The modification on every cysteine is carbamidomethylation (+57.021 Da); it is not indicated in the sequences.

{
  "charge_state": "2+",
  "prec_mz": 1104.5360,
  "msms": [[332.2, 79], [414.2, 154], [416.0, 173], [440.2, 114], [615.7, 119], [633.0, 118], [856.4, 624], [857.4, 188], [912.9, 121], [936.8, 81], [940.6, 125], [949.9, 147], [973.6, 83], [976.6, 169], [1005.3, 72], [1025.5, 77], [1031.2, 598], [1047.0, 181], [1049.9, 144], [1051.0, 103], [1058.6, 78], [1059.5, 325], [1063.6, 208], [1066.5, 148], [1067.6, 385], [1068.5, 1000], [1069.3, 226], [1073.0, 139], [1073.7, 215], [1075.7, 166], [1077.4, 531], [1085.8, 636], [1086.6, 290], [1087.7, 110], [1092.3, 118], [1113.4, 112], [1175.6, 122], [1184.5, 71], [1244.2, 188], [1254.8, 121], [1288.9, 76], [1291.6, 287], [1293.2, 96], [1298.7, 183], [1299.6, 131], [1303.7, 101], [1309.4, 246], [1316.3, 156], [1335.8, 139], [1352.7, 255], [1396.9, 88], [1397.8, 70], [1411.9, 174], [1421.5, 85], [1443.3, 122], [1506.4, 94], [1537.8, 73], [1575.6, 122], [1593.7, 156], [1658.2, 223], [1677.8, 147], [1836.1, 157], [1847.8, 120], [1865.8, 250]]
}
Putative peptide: AIM(ox)ISDAM(ox)ETGTVQINSAPAR
Confidence: highly likely
Monoisotopic mass: 2207.0562 Da; Precursor error: +0.6 ppm; Matched intensity: 24%; Backbone bonds with an ion: 7 of 20; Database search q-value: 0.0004; Source protein: NADP-dependent glyceraldehyde-3-phosphate dehydrogenase (KP509_07G028200, A0A8T2UGD2); Species: Ceratopteris richardii; Order taken from the database: I2-M3, I4-T10, G11-V13, Q14-I15, N16-S17, P19-R21
Assignments:
b3: 332.2
y4: 414.2
y8: 856.4
y8 M+1: 857.4
b9-H2O: 976.6
y20^2: 1069.3
b10-H2O: 1077.4
y11: 1113.4
b13: 1352.7
b15-H2O: 1575.6
b15: 1593.7
b18-H2O: 1847.8
b18: 1865.8

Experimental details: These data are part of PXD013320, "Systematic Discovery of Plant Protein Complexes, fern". This sample is of Ceratopteris richardii origin. The sample: run type: fraction series; material: frond extract; extract: native extract, size exclusion chromatography. The protein sample was treated with trypsin for digestion. Analysis was carried out on Orbitrap Fusion. Fragment tolerance: 0.5 m/z.